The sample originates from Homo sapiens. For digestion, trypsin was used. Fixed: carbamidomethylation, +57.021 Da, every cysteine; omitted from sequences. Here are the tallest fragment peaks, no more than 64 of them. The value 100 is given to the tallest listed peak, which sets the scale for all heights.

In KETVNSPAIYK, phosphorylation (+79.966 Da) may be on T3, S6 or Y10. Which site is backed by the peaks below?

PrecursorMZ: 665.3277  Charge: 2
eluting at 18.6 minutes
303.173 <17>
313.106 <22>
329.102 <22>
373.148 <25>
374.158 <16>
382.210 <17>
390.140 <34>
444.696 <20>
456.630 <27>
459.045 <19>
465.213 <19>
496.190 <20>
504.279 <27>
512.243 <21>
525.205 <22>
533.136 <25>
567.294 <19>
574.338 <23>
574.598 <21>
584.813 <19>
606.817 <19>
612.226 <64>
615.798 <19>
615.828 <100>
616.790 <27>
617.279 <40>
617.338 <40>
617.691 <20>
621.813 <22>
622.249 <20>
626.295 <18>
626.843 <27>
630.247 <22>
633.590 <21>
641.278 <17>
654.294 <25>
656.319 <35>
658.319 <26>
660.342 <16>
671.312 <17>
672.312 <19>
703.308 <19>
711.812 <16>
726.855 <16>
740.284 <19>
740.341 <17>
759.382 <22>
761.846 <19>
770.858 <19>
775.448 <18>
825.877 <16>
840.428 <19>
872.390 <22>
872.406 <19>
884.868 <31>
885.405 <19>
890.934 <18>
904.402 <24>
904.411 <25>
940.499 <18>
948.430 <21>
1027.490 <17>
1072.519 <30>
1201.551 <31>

Ion(s) y2 at 390.140, y5 at 671.312 and b9 at 940.499: match for Y10, no match for S6. Supporting ion data: y2 at 390.140, y7 at 872.390 and b9 at 940.499. Fit: Y10, not T3. Y10 carries the modification: KETVNSPAIY[+79.9663]K.

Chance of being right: 99%
Peak annotations:
- 390.140: y2
- 654.294: y5-NH3
- 656.319: p-H2O++
- 671.312: y5
- 740.341: y6-H2O
- 872.390: y7
- 940.499: b9
- 1072.519: y9
- 1201.551: y10